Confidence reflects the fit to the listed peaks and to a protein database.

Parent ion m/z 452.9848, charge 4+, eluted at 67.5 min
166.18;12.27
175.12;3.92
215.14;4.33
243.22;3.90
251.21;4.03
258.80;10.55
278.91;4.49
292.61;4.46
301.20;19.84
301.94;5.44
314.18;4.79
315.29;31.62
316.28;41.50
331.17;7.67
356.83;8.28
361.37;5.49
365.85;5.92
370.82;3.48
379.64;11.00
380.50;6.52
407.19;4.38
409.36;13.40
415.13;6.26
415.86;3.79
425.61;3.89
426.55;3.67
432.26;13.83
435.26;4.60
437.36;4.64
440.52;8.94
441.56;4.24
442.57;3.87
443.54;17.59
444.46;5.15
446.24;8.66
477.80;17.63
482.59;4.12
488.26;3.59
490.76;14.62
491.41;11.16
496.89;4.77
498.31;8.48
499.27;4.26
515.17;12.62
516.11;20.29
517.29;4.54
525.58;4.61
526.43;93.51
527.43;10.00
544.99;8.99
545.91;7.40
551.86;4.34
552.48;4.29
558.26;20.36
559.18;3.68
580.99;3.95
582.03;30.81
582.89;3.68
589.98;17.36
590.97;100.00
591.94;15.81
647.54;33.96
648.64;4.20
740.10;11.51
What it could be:
1. HKIHIEAYGEGNERR, 99%
Modified residues: none
Monoisotopic mass: 1807.9078 Da
Error: +1.3 ppm
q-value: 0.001
Measured neutral mass: 1807.910 Da
Marked peaks: 166.18 is y2^2+ | 175.12 is y1 | 258.80 is b4^2+ | 315.29 is b5^2+ | 316.28 is y5^2+ | 331.17 is y2 | 379.64 is b6^2+ | 409.36 is y7^2+ | 432.26 is y11^3+ | 477.80 is y12^3+ | 490.76 is y8^2+ | 496.89 is b8^2+ | 498.31 is b4-H2O | 516.11 is b4 or b9-H2O^2+ | 526.43 is y9^2+ | 558.26 is y14^3+ | 589.98 is b10^2+ | 590.97 is y10^2+ | 647.54 is y11^2+ | 740.10 is b13^2+

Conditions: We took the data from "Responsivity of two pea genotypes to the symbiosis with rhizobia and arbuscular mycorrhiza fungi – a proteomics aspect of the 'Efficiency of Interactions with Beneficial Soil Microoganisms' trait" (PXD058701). Derived from Lathyrus oleraceus. Experimental condition: strain: k-8274 (cv. Vendevil, highly responsive); material: root; treatment: Rhizobium leguminosarum bv. viciae RCAM 1026 + arbuscular mycorrhizal fungi; time: 4 weeks growth; medium: non-sterile soil. Peptides were produced with trypsin as the protease. Which instrument and fragmentation? LTQ Orbitrap and CID. Expect fragment mass errors of up to 0.5 m/z.